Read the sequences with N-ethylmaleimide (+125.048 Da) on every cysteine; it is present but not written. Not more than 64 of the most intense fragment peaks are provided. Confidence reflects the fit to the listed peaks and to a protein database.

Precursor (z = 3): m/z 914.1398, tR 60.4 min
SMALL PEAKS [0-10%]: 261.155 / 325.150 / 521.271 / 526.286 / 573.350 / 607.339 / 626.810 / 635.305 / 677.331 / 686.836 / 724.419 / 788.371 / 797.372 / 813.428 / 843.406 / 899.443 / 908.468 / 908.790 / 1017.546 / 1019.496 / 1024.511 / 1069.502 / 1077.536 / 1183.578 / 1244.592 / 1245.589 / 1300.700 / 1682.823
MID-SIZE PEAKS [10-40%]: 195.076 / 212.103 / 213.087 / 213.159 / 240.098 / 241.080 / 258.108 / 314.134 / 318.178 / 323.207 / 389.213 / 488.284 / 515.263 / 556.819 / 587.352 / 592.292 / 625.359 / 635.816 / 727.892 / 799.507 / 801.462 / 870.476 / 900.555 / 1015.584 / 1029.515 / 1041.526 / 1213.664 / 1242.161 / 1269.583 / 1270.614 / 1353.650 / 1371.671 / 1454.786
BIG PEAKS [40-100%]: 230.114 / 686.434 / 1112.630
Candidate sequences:
#1 QEPPKIHLDCPGSTPDTIVVVAGNK: 99%
Molecular formula: C120H194N32O39S | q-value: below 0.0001 | Protein match: Myosin-binding protein C, cardiac-type (Mybpc3, P56741) | Protein's organism: Rattus norvegicus | Neutral mass: 2739.398 Da | Residues whose order the peaks leave open: Q1-E2, P3-I6, H7-L8, P11-G12, I18-V19, N24-K25
Peak annotations:
y2 261.16
y3 318.18
y4 389.21
y5 488.28
y6 587.35
y8 799.51
y9 900.56
y10 1015.58
y11 1112.63
y11++ 556.82
y12 1213.66
y12++ 607.34
y13 1300.70
y15 1454.79
y15++ 727.89
y16 1682.82
y17++ 899.44
y19++ 1024.51
y23++ 1242.16
b2 258.11
b19++ 1077.54
b2-H2O 240.10
b2-NH3 241.08
b7-NH3 813.43
b9-NH3 1041.53
b9-NH3++ 521.27
b10-NH3 1269.58
b10-NH3++ 635.31
b18-NH3++ 1019.50
a2 230.11
p-NH3+++ 908.47
int. PD 213.09
int. IV 213.16
int. TPD 314.13
int. PPK 323.21
int. PDTIV 526.29
int. PPKIH 573.35
int. PDTIVV 625.36
int. PPKIHL 686.43

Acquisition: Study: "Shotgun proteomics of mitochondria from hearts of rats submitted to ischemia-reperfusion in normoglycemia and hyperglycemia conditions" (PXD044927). Sample species: Rattus norvegicus. Study of how hyperglycemia affects heart sensitivity to ischemia-reperfusion. Isolated rat hearts were perfused ex vivo with normoglycemic or hyperglycemic Krebs-Henseleit buffer and submitted to ischemia-reperfusion, and cardiac mitochondria were analysed by label-free shotgun proteomics. Sample conditions: material: cardiac mitochondria; treatment: ex vivo ischemia-reperfusion; medium: hyperglycemic Krebs-Henseleit buffer. Cleavage enzyme: trypsin. Note that the instrument was Q Exactive HF.